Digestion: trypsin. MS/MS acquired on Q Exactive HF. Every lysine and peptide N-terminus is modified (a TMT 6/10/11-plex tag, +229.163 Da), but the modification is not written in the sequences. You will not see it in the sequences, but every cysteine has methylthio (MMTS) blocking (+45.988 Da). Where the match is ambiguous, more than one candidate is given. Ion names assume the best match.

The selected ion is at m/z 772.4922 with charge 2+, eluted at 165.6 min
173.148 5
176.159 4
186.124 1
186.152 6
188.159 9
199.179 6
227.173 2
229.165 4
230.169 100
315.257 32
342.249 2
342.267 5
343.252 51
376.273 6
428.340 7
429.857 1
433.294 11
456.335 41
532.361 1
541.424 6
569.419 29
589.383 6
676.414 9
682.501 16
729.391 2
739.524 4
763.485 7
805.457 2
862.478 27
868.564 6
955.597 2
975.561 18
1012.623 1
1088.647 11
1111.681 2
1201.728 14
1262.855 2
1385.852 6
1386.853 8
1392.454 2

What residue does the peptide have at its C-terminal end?
Lysine, K.

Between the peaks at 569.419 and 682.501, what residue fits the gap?
Gap 113.082: leucine or isoleucine (L/I), residue mass 113.084.

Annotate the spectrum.
376.27 [y1 +K], 433.29 [y2 +G], 532.36 [y3 +V], 589.38 [y4 +G], 676.41 [y5 +S], 805.46 [y6 +E], 862.48 [y7 +G], 975.56 [y8 +I], 1088.65 [y9 +I], 1201.73 [y10 +L], 343.25 [b1 +I], 456.34 [b2 +L], 569.42 [b3 +I], 682.50 [b4 +I], 739.52 [b5 +G], 868.56 [b6 +E], 955.60 [b7 +S], 1012.62 [b8 +G], 1111.68 [b9 +V], 315.26 [a1], 428.34 [a2], 541.42 [a3], 763.49 [precursor-H2O^2+], 199.18 [internal LI-CO], 227.17 [internal LI], 230.17 [whole tag]

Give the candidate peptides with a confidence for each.
ILIIGESGVGK
Probability correct: 99%

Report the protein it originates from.
Ras-related protein Rab-18 (Rab18, P35293, Mus musculus), residues 11 to 21; number of other genes with the same peptide: 1.

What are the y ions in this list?
y1, y2, y3, y4, y5, y6, y7, y8, y9 and y10.

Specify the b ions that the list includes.
b1, b2, b3, b4, b5, b6, b7, b8 and b9.